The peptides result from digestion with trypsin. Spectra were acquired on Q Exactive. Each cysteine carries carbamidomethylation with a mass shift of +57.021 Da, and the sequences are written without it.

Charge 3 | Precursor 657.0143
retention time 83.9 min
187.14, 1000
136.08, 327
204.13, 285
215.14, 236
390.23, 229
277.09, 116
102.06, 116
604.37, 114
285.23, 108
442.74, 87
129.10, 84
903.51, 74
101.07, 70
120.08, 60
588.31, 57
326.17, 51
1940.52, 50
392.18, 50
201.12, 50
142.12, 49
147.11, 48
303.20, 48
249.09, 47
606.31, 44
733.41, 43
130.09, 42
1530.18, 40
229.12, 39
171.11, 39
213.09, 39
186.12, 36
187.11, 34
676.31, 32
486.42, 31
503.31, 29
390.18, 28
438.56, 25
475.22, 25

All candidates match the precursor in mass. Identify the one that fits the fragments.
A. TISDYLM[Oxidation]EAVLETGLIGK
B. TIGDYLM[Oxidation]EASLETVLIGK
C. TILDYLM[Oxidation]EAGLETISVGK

C. Matches among the b and y ions: 3 for A, 3 for B and 10 for C.

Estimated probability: 99%
Assigned peaks: imm E at 102.06 | y1-H2O at 129.10 | y1-NH3 at 130.09 | imm Y at 136.08 | y1 at 147.11 | internal GL at 171.11 | y2-H2O at 186.12 | y2-NH3 at 187.11 | a2 at 187.14 | internal IS at 201.12 | y2 at 204.13 | b2 at 215.14 | internal LD at 229.12 | internal M[Oxidation]E-CO at 249.09 | internal M[Oxidation]E at 277.09 | y3 at 303.20 | y4 at 390.23 | internal LDY at 392.18 | y5 at 503.31 | b5-H2O at 588.31 | y6 at 604.37 | b5 at 606.31 | y7 at 733.41 | y9 at 903.51